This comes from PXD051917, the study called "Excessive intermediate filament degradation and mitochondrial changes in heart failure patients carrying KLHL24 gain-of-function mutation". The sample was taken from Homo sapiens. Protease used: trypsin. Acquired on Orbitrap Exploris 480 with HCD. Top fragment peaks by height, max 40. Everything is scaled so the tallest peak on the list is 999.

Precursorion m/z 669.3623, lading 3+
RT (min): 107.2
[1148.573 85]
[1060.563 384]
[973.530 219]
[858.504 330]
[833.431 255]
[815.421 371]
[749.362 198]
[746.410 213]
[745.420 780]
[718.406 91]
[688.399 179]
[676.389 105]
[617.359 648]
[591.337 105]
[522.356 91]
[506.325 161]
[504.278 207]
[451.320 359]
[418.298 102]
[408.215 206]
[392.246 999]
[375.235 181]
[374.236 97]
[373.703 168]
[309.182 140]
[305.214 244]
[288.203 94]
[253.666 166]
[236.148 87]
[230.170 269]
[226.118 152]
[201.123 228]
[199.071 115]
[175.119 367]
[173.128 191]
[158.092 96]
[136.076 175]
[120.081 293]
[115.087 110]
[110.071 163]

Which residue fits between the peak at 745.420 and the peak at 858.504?
Taking the difference yields 113.084, in agreement with leucine or isoleucine (L/I), residue mass 113.084.

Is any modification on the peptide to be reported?
Yes, the peptide bears a TMTpro tag on the N-terminus.

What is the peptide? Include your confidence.
(tmtpro)-SPQESLSDLGAIESLR (firm)

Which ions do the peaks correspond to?
y(1)-NH3 158.092; internal SL-CO 173.128; y(1) 175.119; internal SL 201.123; internal PQ 226.118; y(2) 288.203; cleaved tag 305.214; y(5)(2+) 309.182; y(3) 375.235; b(1) 392.246; y(4) 504.278; b(3) 617.359; y(6) 688.399; y(7) 745.420; b(5)-H2O 815.421; b(5) 833.431; y(8) 858.504; y(9) 973.530; y(10) 1060.563; b(8) 1148.573

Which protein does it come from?
Syndetin (VPS50, Q96JG6), residues 15 to 30.